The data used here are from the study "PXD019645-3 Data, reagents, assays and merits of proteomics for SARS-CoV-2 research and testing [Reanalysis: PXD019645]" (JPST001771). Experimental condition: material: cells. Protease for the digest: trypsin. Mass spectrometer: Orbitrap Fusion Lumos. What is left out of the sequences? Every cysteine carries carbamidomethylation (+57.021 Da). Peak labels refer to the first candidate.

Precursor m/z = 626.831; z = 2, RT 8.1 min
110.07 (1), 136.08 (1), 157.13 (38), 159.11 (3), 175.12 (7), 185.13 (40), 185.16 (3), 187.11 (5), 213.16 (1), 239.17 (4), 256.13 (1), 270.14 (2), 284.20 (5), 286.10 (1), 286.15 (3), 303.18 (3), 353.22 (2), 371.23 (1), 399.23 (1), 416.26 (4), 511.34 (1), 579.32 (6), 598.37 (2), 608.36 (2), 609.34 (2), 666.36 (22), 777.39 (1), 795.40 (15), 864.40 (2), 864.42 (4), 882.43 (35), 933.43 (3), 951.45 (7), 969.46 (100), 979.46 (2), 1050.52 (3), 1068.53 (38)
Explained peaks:
ion	m/z
y1+ +R	175.12
y2+ +Q	303.18
y3+ +L	416.26
y4+ +Y	579.32
y5+ +S	666.36
y6+ +E	795.40
y7+ +S	882.43
y8+ +S	969.46
y9+ +V	1068.53
b2+ +AL	185.13
b3+ +V	284.20
b4+ +S	371.23
y2-NH3+	286.15
y3-NH3+	399.23
y6-H2O+	777.39
y7-H2O+	864.42
y8-H2O+	951.45
y9-H2O+	1050.52
b4-H2O+	353.22
a2+	157.13
int. VS-CO	159.11
int. LV-CO	185.16
int. VS	187.11
int. LV	213.16
Imm-Y	136.08
Potential peptides:
1. ALVSSESYLQR: very high
Elemental formula: C54H89N15O19
Intensity explained: 94%
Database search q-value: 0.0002